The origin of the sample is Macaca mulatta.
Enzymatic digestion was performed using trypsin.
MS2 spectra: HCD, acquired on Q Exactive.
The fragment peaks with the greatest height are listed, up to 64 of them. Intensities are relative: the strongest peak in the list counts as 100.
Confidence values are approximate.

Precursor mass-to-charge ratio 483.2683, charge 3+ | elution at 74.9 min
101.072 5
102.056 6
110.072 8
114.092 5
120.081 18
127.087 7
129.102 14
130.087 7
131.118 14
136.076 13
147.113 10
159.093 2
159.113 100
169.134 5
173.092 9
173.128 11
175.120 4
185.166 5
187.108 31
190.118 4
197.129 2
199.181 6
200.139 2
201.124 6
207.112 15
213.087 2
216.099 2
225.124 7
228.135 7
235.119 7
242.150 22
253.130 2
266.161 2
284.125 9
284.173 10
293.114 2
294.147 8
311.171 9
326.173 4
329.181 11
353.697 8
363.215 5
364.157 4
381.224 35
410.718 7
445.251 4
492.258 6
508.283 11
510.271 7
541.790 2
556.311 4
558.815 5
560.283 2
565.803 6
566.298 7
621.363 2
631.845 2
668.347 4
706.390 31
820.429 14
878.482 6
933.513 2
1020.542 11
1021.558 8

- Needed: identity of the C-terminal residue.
  It is lysine (K).

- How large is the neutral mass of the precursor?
  That works out to 1446.783 Da: (m/z − 1.00728) × 3.

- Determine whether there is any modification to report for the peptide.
  No, nothing to report.

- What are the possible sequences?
  1) SVLQSINPVEPHK [very high]

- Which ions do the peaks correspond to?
  101.07 = immonium Q, 102.06 = immonium E, 110.07 = immonium H, 129.10 = y1-H2O, 130.09 = y1-NH3, 147.11 = y1, 159.11 = a2, 169.13 = internal PV-CO, 173.13 = internal SI-CO, 187.11 = b2, 197.13 = internal PV, 200.14 = internal IN-CO, 201.12 = internal SI, 216.10 = internal QS, 228.14 = internal IN, 235.12 = internal PH, 242.15 = internal LQ, 266.16 = y2-H2O, 284.17 = y2, 311.17 = internal NPV, 326.17 = internal PVE, 329.18 = internal LQS, 353.70 = y6^2+, 363.22 = y3-H2O, 381.22 = y3, 410.72 = y7^2+, 492.26 = y4-H2O, 510.27 = y4, 560.28 = internal PVEPH, 565.80 = y10-H2O^2+, 566.30 = y10-NH3^2+, 706.39 = y6, 820.43 = y7, 933.51 = y8, 1020.54 = y9

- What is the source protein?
  Semaphorin-7A (SEMA7A, H9G0X2), residues 525 to 537 (shared; other genes: 1).

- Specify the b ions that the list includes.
  b2.

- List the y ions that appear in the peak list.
  y1, y2, y3, y4, y6, y7, y8 and y9.